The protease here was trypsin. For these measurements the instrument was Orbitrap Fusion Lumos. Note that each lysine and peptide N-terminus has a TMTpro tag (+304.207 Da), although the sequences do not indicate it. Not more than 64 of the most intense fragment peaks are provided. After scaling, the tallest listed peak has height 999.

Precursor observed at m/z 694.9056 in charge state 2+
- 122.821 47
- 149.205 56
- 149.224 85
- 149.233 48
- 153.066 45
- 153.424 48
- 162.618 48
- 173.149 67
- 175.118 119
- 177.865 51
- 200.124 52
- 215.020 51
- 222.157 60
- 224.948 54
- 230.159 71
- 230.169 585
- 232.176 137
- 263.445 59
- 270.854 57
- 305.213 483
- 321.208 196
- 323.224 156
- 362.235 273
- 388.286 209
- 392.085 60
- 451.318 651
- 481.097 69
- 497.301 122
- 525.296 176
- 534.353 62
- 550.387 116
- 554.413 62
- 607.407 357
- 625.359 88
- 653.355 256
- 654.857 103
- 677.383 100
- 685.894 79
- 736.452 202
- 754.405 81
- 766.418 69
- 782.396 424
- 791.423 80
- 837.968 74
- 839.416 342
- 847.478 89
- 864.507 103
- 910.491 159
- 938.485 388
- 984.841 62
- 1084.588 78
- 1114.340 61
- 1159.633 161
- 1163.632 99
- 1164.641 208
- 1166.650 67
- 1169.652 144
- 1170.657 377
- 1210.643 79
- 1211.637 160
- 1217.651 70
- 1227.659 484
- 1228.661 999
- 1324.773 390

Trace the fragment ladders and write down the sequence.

Given a precursor m/z of 694.9056 and a charge of 2+, the neutral mass equals 1387.797 Da.

Beginning at water plus a proton (19.018), read the y ions from the C-terminus:
y1 451.318: +432.300 = K(+304.21)
y2 550.387: +99.069 = V
y3 607.407: +57.020 = G
y4 736.452: +129.045 = E
y5 864.507: +128.055 = Q
The gap from the last y ion to the whole peptide (MH+) is 524.30, which corresponds to a mass that would fit G + Y, after taking off the terminal +304.21

b series from the N-terminal end, starting value H+ (1.007):
b1 362.235: +361.228 = G with the terminal +304.21
b2 525.296: +163.061 = Y
b3 653.355: +128.059 = Q
b4 782.396: +129.041 = E
b5 839.416: +57.020 = G
b6 938.485: +99.069 = V
The whole peptide (MH+ - H2O) lies 432.31 above the last b ion, matching K(+304.21)

The peptide matched here is GYQEGVK; its mass is calculated as 1387.796 Da.

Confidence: 99%
Peak assignments:
451.32 → y1
305.21 → cleaved tag
782.40 → b4
938.49 → b6
607.41 → y3
839.42 → b5
362.24 → b1
653.36 → b3
736.45 → y4
525.30 → b2
910.49 → a6
497.30 → a2
550.39 → y2
864.51 → y5
847.48 → y5-NH3
625.36 → a3
754.41 → a4
685.89 → prec-H2O^2+